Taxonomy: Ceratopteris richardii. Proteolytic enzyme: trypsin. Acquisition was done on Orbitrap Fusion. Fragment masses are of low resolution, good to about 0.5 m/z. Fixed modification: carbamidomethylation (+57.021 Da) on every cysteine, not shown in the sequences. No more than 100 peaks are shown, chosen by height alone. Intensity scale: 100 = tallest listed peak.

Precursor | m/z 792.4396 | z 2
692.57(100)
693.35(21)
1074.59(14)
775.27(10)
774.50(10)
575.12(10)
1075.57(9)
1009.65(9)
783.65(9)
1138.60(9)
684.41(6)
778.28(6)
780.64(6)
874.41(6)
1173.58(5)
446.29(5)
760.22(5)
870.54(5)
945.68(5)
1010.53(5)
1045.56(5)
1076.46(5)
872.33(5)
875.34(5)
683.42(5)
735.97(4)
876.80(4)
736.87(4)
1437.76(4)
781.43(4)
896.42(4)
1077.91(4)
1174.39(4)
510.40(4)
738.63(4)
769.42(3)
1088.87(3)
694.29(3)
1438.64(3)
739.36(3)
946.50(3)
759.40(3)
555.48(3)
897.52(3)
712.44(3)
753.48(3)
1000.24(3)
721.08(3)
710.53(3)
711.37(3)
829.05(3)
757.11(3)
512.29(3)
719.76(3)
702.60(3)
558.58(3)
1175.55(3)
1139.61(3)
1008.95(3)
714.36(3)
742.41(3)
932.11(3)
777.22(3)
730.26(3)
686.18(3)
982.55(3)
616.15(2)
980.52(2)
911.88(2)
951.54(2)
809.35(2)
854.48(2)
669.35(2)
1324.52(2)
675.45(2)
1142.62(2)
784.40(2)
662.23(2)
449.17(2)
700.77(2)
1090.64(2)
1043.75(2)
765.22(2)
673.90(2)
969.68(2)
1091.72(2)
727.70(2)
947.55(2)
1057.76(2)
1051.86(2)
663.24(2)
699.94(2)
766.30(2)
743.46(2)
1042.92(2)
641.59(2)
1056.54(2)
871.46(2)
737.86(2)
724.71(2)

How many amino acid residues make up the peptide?
Number of residues: 14.

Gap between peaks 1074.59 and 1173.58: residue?
The gap is 98.99, which matches valine (V), residue mass 99.07.

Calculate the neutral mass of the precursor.
It is 1582.865 Da, since (m/z − 1.00728) × 2 gives that value.

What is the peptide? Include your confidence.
{"ISPLVEADALEWLK": "secure"}

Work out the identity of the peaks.
mz,ion
446.29,y3
575.12,y4
759.40,y6
874.41,y7
1074.59,y9
1173.58,y10
692.57,y12 2+
510.40,b5
710.53,b7
896.42,b9
1009.65,b10
1138.60,b11
1437.76,b13
742.41,y6-NH3
783.65,prec-H2O 2+
1010.53,b10 iso1
1075.57,y9 iso1
1139.61,b11 iso1
1174.39,y10 iso1
1438.64,b13 iso1

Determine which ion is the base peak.
What appears at m/z 692.57 is y12 2+, namely the last 12 residues (PLVEADALEWLK), charge 2+.

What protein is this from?
Uncharacterized protein (KP509_04G010100, A0A8T2UXW7), residues 280 to 293.